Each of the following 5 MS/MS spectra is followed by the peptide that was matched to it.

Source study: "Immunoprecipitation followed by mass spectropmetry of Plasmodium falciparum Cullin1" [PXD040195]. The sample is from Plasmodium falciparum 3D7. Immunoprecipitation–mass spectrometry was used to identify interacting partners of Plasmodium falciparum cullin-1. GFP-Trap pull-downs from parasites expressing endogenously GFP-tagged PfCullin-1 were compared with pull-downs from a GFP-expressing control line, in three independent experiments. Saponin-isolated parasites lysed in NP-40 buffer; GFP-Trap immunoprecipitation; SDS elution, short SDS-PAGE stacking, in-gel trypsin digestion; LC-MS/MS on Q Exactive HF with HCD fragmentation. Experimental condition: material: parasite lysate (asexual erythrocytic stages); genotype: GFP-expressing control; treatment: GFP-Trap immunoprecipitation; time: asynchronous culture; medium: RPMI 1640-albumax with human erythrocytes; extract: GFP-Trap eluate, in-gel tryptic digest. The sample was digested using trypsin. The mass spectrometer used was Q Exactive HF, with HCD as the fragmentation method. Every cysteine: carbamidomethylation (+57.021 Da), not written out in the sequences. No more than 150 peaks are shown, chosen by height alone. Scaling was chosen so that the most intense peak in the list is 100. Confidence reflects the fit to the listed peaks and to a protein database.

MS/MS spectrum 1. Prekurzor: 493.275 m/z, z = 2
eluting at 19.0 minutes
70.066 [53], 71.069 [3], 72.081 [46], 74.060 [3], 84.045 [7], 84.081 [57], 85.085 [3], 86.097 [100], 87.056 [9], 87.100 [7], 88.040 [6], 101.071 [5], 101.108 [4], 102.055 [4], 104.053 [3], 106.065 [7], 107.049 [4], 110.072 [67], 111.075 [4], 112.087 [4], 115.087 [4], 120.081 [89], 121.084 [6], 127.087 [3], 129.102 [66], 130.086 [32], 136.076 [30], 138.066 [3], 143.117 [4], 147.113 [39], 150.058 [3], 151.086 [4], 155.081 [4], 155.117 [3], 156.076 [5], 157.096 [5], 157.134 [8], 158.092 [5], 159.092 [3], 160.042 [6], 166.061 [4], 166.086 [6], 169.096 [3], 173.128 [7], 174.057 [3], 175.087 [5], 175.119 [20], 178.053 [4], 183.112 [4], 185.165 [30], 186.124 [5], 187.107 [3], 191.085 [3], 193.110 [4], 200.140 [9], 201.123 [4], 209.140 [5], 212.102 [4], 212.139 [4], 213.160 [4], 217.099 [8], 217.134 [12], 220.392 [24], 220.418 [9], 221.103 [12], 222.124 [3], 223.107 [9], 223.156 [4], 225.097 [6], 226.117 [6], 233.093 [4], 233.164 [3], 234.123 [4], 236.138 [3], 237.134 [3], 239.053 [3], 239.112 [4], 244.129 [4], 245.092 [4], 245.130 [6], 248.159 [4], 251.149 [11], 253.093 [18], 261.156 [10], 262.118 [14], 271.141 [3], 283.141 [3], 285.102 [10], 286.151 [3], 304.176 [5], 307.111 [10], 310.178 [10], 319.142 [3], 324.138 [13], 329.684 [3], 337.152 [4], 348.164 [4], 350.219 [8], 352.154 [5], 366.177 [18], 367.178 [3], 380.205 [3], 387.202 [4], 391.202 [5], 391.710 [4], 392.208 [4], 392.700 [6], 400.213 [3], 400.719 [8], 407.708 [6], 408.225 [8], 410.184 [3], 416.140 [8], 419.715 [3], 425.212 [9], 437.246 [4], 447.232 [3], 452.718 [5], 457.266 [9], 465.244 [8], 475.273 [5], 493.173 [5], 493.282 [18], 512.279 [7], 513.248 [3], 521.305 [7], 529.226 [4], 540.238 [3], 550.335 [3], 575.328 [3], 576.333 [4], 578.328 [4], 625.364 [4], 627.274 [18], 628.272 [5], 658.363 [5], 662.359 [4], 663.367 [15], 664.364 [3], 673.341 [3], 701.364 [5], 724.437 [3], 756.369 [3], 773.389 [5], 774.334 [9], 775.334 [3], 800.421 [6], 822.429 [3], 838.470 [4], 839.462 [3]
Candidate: LVDHLFNK (99%)
Formula: C46H72N12O12; Monoisotopic mass: 984.5393 Da; Explained intensity: 48%; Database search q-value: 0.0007
Labelled peaks: 72.081 is V immonium, 84.081 is K-NH3 immonium, 85.085 is K-NH3 immonium isotope, 86.097 is L/I immonium, 87.056 is N immonium, 87.100 is L/I immonium isotope, 88.040 is D immonium, 101.108 is K immonium, 110.072 is H immonium, 111.075 is H immonium isotope, 120.081 is F immonium, 121.084 is F immonium isotope, 129.102 is y1-H2O, 130.086 is y1-NH3, 147.113 is y1, 185.165 is a2, 213.160 is b2, 244.129 is y2-NH3, 261.156 is y2, 310.178 is b3-H2O, 329.684 is y5 2+, 366.177 is int DHL, 367.178 is int DHL isotope, 387.202 is y6 2+, 391.202 is y3-NH3, 408.225 is y3, 437.246 is a4, 447.232 is b4-H2O, 465.244 is b4, 521.305 is y4, 550.335 is a5, 578.328 is b5, 658.363 is y5, 756.369 is y6-NH3, 773.389 is y6

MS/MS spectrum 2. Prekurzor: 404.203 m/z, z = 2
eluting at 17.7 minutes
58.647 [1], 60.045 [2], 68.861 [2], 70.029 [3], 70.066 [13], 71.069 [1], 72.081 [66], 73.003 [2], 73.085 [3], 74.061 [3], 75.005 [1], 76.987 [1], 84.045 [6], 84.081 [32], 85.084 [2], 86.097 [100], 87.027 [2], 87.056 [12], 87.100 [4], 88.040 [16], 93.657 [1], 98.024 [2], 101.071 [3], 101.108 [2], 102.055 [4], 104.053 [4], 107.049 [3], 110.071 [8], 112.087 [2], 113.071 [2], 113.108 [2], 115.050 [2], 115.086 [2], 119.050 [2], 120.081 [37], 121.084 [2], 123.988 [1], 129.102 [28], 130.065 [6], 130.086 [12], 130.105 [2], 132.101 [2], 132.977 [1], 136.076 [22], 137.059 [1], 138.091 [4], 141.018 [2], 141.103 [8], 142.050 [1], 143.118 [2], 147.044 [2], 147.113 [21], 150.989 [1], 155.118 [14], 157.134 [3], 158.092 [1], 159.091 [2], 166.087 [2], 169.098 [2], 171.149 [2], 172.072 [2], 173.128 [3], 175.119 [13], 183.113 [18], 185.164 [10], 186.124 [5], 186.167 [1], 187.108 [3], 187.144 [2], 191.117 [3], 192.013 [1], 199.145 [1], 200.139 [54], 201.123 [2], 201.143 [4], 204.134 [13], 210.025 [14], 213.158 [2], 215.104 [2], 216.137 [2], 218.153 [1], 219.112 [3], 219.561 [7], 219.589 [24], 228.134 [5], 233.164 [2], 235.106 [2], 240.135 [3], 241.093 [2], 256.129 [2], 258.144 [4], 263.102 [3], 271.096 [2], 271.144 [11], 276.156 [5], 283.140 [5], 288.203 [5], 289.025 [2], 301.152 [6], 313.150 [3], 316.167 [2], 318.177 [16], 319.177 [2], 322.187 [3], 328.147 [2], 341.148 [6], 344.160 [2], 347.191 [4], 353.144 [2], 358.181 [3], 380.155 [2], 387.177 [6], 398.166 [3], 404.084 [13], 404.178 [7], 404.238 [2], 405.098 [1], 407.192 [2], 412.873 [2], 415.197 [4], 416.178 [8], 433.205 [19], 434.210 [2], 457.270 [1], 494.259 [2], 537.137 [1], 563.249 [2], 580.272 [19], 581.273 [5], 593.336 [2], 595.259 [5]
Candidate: NLFDNGK (98%)
Formula: C35H54N10O12; Monoisotopic mass: 806.3923 Da; Explained intensity: 50%; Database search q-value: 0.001
Labelled peaks: 84.081 is K-NH3 immonium, 85.084 is K-NH3 immonium isotope, 86.097 is L/I immonium, 87.056 is a1, 87.100 is L/I immonium isotope, 88.040 is D immonium, 101.108 is K immonium, 120.081 is F immonium, 121.084 is F immonium isotope, 129.102 is y1-H2O, 130.086 is y1-NH3, 130.105 is y1-H2O isotope, 147.113 is y1, 172.072 is int NG, 186.124 is y2-H2O, 187.108 is y2-NH3, 200.139 is a2, 201.143 is a2 isotope, 204.134 is y2, 228.134 is b2, 235.106 is int FD-CO, 263.102 is int FD, 301.152 is y3-NH3, 318.177 is y3, 319.177 is y3 isotope, 415.197 is y4-H2O, 416.178 is y4-NH3, 433.205 is y4, 434.210 is y4 isotope, 563.249 is y5-NH3, 580.272 is y5, 581.273 is y5 isotope

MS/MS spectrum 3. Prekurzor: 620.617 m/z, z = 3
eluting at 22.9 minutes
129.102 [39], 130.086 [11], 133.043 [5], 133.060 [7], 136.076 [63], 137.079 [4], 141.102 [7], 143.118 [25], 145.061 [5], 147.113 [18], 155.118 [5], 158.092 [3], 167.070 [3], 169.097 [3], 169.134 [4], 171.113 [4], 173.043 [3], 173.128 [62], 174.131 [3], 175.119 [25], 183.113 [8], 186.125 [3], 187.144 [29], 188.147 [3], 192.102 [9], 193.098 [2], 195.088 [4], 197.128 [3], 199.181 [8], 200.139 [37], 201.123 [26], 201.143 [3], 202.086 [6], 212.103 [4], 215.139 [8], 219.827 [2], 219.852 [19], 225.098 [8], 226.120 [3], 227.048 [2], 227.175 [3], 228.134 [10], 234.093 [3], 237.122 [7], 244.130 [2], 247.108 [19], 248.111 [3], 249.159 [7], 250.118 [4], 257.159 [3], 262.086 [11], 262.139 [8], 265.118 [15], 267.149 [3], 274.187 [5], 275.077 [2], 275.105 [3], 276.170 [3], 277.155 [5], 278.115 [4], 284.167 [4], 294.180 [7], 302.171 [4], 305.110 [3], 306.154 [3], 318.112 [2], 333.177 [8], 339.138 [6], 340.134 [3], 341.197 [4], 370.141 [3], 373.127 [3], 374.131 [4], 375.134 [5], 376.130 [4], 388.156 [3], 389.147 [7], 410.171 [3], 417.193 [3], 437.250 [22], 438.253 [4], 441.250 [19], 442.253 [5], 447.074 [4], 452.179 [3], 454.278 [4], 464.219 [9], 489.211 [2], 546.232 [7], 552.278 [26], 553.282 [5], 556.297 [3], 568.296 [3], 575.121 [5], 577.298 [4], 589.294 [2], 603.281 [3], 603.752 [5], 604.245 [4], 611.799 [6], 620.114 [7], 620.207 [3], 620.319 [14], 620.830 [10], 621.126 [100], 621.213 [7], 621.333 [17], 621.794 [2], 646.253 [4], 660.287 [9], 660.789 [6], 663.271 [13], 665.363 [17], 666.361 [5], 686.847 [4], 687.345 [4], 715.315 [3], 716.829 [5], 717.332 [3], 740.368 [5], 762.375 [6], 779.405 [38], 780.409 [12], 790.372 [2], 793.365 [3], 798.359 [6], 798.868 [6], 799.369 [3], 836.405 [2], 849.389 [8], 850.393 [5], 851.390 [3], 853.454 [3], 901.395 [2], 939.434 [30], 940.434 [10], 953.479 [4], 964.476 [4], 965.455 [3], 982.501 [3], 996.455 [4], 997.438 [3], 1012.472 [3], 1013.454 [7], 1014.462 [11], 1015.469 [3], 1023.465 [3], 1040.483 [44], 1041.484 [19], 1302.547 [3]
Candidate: YTYILDEEEDERER (90%)
Formula: C79H118N20O32; Monoisotopic mass: 1858.8221 Da; Explained intensity: 15%; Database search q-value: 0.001
Labelled peaks: 136.076 is Y immonium, 137.079 is Y immonium isotope, 158.092 is y1-NH3, 175.119 is y1, 237.122 is a2, 247.108 is b2-H2O, 248.111 is b2-H2O isotope, 265.118 is b2, 410.171 is b3-H2O, 417.193 is y6 2+, 442.253 is y3-H2O, 546.232 is y8 2+, 603.752 is y9 2+, 660.287 is y10 2+, 660.789 is y10 2+ isotope, 716.829 is y11 2+, 717.332 is y11 2+ isotope, 798.359 is y12 2+, 798.868 is y12 2+ isotope, 799.369 is y12 2+ 2nd isotope, 1302.547 is y10-NH3

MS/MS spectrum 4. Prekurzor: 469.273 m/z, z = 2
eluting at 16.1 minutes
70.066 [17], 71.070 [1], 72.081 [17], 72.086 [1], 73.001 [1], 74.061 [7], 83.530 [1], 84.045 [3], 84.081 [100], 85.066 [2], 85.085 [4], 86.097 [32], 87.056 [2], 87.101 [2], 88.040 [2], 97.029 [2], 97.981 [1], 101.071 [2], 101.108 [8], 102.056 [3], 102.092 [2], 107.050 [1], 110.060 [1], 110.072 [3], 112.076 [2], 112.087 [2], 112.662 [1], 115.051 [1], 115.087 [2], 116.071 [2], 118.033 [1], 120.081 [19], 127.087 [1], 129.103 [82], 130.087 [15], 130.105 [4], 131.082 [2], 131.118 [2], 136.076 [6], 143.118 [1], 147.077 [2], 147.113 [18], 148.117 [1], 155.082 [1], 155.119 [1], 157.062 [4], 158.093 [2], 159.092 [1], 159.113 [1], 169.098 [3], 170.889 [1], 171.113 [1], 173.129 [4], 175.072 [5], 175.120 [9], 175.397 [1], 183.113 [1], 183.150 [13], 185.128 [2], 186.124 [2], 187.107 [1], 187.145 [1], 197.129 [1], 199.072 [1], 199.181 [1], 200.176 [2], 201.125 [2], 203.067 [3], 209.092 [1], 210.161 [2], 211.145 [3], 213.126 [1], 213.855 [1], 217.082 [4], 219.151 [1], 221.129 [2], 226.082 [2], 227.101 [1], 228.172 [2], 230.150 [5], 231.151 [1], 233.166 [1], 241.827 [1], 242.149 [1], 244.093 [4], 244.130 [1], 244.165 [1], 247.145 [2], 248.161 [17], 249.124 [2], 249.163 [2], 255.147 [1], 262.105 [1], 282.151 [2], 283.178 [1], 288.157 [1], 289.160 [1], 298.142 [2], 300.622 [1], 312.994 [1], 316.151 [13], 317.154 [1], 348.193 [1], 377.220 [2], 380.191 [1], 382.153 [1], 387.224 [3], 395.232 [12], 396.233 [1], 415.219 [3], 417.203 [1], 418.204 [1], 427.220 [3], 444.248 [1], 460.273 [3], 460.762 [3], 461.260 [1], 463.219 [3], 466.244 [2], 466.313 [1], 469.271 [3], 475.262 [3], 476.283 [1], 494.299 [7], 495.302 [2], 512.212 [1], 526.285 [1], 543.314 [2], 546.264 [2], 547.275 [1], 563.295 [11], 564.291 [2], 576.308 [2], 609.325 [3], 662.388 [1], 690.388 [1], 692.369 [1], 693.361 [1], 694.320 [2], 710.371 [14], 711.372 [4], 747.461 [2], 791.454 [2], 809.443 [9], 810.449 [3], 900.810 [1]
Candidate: KVTDVFTK (99%)
Formula: C43H72N10O13; Monoisotopic mass: 936.5280 Da; Explained intensity: 63%; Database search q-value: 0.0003
Labelled peaks: 72.081 is V immonium, 74.061 is T immonium, 84.081 is K-NH3 immonium, 85.085 is K-NH3 immonium isotope, 88.040 is D immonium, 101.108 is a1, 120.081 is F immonium, 129.103 is y1-H2O, 130.087 is y1-NH3, 130.105 is y1-H2O isotope, 147.113 is y1, 148.117 is y1 isotope, 200.176 is a2, 210.161 is b2-H2O, 211.145 is b2-NH3, 228.172 is b2, 230.150 is y2-H2O, 231.151 is y2-H2O isotope, 248.161 is y2, 249.163 is y2 isotope, 298.142 is int VTD-H2O, 316.151 is int VTD, 317.154 is int VTD isotope, 348.193 is int VFT, 377.220 is y3-H2O, 395.232 is y3, 396.233 is y3 isotope, 415.219 is int VTDV, 427.220 is b4-NH3, 444.248 is b4, 460.273 is parent-H2O 2+, 460.762 is parent-NH3 2+, 461.260 is parent-NH3 2+ isotope, 463.219 is int TDVF, 469.271 is parent 2+, 476.283 is y4-H2O, 494.299 is y4, 495.302 is y4 isotope, 526.285 is b5-NH3, 543.314 is b5, 609.325 is y5, 662.388 is a6, 690.388 is b6, 692.369 is y6-H2O, 710.371 is y6, 711.372 is y6 isotope, 809.443 is y7, 810.449 is y7 isotope

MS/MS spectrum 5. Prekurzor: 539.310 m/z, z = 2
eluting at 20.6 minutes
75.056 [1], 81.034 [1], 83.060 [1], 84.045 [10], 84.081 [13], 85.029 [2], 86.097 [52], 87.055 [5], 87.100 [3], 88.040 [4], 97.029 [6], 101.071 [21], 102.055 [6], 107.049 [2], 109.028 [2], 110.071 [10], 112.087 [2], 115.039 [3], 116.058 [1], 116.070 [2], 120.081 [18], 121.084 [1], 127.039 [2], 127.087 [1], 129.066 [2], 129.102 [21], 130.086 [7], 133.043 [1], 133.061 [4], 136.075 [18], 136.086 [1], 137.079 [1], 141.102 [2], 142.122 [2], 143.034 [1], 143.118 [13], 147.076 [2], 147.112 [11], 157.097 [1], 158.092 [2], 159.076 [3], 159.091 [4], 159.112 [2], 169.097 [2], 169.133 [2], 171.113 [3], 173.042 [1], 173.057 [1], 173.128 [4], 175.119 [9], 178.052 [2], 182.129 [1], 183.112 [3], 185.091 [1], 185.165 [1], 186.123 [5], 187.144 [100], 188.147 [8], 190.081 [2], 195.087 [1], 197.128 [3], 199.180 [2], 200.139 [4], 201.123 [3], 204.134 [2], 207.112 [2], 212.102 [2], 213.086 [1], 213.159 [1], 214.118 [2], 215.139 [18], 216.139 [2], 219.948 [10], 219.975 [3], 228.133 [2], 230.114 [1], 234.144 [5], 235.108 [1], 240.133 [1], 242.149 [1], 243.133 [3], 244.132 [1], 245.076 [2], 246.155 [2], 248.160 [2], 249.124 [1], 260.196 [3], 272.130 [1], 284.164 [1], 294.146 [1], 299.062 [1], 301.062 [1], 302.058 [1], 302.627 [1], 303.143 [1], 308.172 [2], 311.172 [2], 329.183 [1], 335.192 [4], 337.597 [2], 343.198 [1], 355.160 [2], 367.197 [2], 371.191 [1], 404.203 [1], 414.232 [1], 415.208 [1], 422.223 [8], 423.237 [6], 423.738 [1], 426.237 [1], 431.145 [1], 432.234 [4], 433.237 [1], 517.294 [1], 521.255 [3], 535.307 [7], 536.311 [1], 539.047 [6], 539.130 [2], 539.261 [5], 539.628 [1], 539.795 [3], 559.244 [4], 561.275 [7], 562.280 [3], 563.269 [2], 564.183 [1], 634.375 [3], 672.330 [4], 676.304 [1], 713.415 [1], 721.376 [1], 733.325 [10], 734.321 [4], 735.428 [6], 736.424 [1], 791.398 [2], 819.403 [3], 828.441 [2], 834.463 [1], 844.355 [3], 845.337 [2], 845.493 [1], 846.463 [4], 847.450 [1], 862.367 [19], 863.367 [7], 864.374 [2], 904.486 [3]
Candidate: TLQTVLSTSK (99%)
Formula: C46H84N12O17; Monoisotopic mass: 1076.6077 Da; Explained intensity: 47%; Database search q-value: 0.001
Labelled peaks: 84.045 is Q-NH3 immonium, 84.081 is K-NH3 immonium, 86.097 is L/I immonium, 87.100 is L/I immonium isotope, 101.071 is Q immonium, 129.102 is y1-H2O, 130.086 is y1-NH3, 147.112 is y1, 187.144 is a2, 188.147 is a2 isotope, 197.128 is b2-H2O, 215.139 is b2, 234.144 is y2, 311.172 is int QTV-H2O, 329.183 is int QTV, 335.192 is y3, 343.198 is b3, 422.223 is y4, 423.237 is y8-H2O 2+, 423.738 is y8-H2O 2+ isotope, 426.237 is b4-H2O, 517.294 is y5-H2O, 535.307 is y5, 536.311 is y5 isotope, 634.375 is y6, 735.428 is y7, 846.463 is y8-NH3